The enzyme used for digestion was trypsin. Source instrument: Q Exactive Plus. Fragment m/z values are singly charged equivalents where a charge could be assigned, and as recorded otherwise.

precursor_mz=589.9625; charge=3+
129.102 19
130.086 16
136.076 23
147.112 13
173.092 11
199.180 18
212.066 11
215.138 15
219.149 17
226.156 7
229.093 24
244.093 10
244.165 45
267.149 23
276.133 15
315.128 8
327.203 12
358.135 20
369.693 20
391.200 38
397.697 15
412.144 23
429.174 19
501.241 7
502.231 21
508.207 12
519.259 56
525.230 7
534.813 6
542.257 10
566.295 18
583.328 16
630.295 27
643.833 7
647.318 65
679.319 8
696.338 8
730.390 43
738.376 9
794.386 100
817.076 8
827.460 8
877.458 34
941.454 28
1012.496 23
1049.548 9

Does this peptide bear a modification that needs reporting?
Yes, it has oxidation on M13.

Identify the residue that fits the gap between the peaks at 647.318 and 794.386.
The residue mass of phenylalanine (F) is 147.068, which matches the gap of 147.068.

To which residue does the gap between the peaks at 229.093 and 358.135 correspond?
Gap of 129.042 observed, consistent with residue mass 129.043 for glutamate (E).

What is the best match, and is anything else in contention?
NNEALLTAFFQQM(+15.99)PK
Confidence in the match: 0.99

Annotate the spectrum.
147.112: y1
244.165: y2
391.200: y3
519.259: y4
647.318: y5
794.386: y6
397.697: y6^2
941.454: y7
1012.496: y8
229.093: b2
358.135: b3
429.174: b4
542.257: b5
129.102: y1-H2O
130.086: y1-NH3
226.156: y2-H2O
327.203: y3-CH4SO
502.231: y4-NH3
630.295: y5-NH3
730.390: y6-CH4SO
877.458: y7-CH4SO
212.066: b2-NH3
412.144: b4-NH3
525.230: b5-NH3
738.376: b7-H2O
173.092: int TA
215.138: int LT
244.093: int NE
276.133: int FQ
315.128: int NEA